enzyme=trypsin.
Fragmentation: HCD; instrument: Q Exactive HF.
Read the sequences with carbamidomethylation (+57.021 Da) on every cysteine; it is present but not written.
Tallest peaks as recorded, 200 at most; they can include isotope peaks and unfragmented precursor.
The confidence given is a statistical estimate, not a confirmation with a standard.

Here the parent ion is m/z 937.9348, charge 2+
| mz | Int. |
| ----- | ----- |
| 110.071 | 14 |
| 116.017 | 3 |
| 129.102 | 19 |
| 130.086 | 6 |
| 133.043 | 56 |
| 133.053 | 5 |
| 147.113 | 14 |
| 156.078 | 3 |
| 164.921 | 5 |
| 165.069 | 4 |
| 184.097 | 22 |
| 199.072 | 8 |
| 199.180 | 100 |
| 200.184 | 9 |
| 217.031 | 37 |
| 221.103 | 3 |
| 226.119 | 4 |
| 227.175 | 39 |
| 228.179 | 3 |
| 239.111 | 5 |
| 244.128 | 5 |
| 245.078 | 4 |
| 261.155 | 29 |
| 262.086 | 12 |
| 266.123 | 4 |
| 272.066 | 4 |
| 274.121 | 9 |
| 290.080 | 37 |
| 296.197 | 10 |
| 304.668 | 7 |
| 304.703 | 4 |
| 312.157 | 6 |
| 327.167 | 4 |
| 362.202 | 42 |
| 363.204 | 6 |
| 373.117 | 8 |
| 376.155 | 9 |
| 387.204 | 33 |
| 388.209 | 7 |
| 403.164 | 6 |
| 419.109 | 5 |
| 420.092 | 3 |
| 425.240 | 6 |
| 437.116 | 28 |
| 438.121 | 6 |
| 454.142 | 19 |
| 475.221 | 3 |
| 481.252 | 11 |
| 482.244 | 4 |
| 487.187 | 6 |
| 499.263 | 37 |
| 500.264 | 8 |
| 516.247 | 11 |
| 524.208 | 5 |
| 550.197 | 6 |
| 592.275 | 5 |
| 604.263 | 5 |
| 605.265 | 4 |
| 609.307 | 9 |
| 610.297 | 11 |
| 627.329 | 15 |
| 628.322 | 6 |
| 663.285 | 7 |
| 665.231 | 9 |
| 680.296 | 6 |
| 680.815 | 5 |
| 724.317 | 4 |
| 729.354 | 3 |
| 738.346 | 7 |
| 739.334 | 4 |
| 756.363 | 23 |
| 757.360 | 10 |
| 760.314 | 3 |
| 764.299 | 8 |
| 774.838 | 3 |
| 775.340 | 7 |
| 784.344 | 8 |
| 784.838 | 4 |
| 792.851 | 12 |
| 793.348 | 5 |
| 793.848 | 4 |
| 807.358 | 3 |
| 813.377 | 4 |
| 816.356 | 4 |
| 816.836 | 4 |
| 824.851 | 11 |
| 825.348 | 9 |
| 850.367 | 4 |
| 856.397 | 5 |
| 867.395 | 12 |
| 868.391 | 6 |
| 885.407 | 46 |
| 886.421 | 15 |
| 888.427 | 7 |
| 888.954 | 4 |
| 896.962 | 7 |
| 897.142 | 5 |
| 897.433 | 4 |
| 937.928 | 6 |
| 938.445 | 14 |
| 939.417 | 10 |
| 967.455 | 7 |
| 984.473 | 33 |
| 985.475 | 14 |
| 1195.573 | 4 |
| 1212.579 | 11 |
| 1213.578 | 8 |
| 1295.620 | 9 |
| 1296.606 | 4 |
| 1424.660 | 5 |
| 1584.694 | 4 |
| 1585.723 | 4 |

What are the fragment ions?
immonium H: 110.071
y1-H2O: 129.102
y1-NH3: 130.086
immonium C(cam): 133.043
y1: 147.113
a2: 199.180
a2 M+1: 200.184
int(HT-H2O): 221.103
b2: 227.175
b2 M+1: 228.179
int(HT): 239.111
y2-NH3: 244.128
y2: 261.155
int(CE-CO): 262.086
int(QH): 266.123
int(IC): 274.121
int(CE): 290.080
y3: 362.202
y3 M+1: 363.204
int(M(ox)K(succ)): 376.155
b3: 387.204
b3 M+1: 388.209
int(ICE): 403.164
int(CEM(ox)): 437.116
int(CEM(ox)) M+1: 438.121
int(M(ox)K(succ)V): 475.221
y4-H2O: 481.252
y4: 499.263
y4 M+1: 500.264
b4: 516.247
int(EEQH): 524.208
int(ICEM(ox)): 550.197
int(EM(ox)K(succ)V): 604.263
y5-H2O: 609.307
y5-NH3: 610.297
b5: 663.285
int(CEM(ox)K(succ)): 665.231
b10-NH3 2+: 680.296
y6-H2O: 738.346
y6-NH3: 739.334
y6: 756.363
y6 M+1: 757.360
y12-CH4SO 2+: 792.851
y12-CH4SO 2+ M+1: 793.348
y12-CH4SO 2+ M+2: 793.848
y12 2+: 824.851
y12 2+ M+1: 825.348
y7-H2O: 867.395
y7-H2O M+1: 868.391
y7: 885.407
prec 2+: 937.928
y8-NH3: 967.455
y8: 984.473
y8 M+1: 985.475
y9: 1212.579
y9 M+1: 1213.578
y10-CH4SO: 1295.620
y11-CH4SO: 1424.660
y12-CH4SO: 1584.694

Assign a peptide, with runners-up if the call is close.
{"LICEM(ox)K(succ)VEEQHTNK": "99%"}

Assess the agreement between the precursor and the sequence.
Calculation gives m/z 937.9348, hence an error of 0.0 ppm.

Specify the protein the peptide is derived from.
Acyl-coenzyme A thioesterase 13 (Acot13, Q9CQR4), residues 38 to 51.

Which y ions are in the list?
y1, y2, y3, y4, y6, y7, y8, y9 and y12.

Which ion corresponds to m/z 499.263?
The peak at m/z 499.263 is assigned to y4, which represents the last 4 residues (HTNK), charge 1+.